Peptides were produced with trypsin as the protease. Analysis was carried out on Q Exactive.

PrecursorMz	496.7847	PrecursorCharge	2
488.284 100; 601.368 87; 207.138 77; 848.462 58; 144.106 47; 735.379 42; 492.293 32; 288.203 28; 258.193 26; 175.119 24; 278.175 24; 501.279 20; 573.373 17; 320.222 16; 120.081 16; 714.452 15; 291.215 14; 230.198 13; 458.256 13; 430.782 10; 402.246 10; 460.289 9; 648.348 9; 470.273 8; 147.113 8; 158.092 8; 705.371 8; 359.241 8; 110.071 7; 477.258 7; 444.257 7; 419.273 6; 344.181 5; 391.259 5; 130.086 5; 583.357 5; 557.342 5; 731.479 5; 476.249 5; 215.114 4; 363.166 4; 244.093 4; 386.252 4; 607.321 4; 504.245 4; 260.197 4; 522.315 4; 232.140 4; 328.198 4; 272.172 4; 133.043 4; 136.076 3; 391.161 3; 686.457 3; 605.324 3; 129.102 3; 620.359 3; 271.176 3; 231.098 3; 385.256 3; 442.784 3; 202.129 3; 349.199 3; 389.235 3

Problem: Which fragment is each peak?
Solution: 175.119: y1 +R | 232.140: y2 +G | 492.293: y4 +FL | 607.321: y5 +D | 735.379: y7 +GA | 258.193: b1 +[+144.1021]-I | 386.252: b3 +GA | 501.279: b4 +D | 648.348: b5 +F | 158.092: y1-NH3 | 215.114: y2-NH3 | 328.198: y3-NH3 | 230.198: a1 | 244.093: GAD internal | 391.161: GADF internal | 120.081: immonium F

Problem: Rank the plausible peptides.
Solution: [+144.1021]-IGADFLGR (0.99)

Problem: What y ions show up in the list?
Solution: y1, y2, y4, y5 and y7.

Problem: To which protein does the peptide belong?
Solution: Aspartate aminotransferase, cytoplasmic (Got1, P05201), residues 115 to 122.

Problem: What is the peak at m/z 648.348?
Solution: At m/z 648.348: b5, corresponding to the first 5 residues (IGADF), charge 1+.

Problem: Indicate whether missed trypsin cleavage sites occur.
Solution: No missed sites.